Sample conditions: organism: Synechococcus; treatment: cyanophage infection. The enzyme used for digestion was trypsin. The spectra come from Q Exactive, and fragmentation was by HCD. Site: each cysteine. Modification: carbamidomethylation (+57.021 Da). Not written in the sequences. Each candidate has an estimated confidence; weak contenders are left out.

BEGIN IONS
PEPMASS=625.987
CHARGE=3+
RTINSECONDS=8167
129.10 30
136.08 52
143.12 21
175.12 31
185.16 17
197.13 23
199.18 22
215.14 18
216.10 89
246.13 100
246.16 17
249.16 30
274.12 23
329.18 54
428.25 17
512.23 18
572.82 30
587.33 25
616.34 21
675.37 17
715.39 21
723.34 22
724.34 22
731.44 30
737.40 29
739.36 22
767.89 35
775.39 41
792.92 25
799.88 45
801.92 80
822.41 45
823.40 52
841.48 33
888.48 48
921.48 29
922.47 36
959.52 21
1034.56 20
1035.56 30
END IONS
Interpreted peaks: y1 +R 175.12, y7 775.39, y10++ +QLK 572.82, y11++ +S 616.34, y13++ +LE 737.40, y14++ +E 801.92, b2 +CI 274.12, y14-H2O++ 792.92, a2 246.13, int(SQL) 329.18
Ranking:
* CIELESQLKN[+0.9840]GEISVR (confidence 65%)